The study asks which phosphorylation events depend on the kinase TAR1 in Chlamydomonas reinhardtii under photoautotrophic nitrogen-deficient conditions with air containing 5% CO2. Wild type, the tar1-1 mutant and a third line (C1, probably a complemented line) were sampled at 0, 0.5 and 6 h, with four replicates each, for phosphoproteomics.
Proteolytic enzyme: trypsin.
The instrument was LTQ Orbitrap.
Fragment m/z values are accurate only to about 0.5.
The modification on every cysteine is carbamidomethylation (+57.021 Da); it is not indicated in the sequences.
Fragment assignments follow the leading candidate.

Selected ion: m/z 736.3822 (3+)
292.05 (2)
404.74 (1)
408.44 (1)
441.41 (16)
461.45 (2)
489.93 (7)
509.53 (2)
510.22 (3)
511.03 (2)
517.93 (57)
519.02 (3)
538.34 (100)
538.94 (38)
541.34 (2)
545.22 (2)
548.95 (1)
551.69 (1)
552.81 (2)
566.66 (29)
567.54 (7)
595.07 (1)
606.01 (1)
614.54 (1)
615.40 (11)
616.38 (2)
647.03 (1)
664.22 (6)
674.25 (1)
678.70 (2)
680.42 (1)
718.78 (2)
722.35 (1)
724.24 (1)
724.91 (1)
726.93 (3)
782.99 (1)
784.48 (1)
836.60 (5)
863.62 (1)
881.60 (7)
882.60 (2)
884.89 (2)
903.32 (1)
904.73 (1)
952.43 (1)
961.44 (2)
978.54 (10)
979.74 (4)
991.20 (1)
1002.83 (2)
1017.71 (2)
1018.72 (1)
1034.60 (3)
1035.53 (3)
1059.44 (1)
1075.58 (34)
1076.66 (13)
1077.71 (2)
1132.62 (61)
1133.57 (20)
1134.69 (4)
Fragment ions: y11++ (538.34); b9+ (1132.62); b9-H3PO4++ (517.93); y11+ (1075.58); b10-H3PO4++ or b9++ (566.66); b9+ isotope (1133.57); y9++ (441.41); y11+ isotope (1076.66); b10++ (615.40); y10+ (978.54); y10++ (489.93); y9+ (881.60); b11++ (664.22); b9-H3PO4+ (1034.60); b8++ (510.22); y10-NH3+ (961.44); y9+ isotope (882.60)
First choice: ARS(+79.97)REPELLPPPPAAPSSVR, very strong, 99%
Modified residues: phosphorylation on S3
Monoisotopic mass: 2206.1260 Da
Explained intensity: 76%
Backbone bonds with an ion: 4 of 19
Residues whose order the peaks leave open: A1-L8, P12-R20